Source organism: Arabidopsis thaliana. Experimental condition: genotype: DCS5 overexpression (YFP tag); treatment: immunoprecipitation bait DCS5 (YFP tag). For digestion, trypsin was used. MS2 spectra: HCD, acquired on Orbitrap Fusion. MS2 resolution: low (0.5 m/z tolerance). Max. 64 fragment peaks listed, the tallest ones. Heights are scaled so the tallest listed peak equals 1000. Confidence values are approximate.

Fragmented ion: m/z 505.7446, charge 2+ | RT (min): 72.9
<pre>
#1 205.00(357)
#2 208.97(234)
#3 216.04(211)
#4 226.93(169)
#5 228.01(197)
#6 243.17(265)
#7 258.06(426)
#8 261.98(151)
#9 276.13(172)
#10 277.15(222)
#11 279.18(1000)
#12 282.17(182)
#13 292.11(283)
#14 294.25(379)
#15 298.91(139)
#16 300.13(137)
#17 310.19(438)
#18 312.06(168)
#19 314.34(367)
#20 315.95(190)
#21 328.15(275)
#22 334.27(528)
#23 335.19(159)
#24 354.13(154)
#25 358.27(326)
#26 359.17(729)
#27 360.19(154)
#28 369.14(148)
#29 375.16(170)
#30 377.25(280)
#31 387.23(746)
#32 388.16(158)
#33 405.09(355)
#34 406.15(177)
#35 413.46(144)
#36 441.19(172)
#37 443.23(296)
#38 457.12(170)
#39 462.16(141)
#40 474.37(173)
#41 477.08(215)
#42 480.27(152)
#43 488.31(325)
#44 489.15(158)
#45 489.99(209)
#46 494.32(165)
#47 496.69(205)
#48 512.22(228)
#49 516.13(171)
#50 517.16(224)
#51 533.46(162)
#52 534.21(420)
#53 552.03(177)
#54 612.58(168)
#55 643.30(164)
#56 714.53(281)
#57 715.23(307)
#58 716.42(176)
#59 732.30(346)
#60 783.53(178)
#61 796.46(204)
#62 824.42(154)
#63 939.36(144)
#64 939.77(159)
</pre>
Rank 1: EAGFEPTLF
Posterior probability: 0.95
Modified residues: none
Calculated mass: 1009.4757 Da
Precursor error: -1.0 ppm
Matched intensity: 18%
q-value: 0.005
Neutral mass: 1009.475 Da
Residues the ladder does not order: E1-G3, P6-T7, L8-F9
Fragment ions:
279.18 y2
258.06 b3
534.21 b5
405.09 b4
732.30 b7
496.69 p-H2O^2
516.13 b5-H2O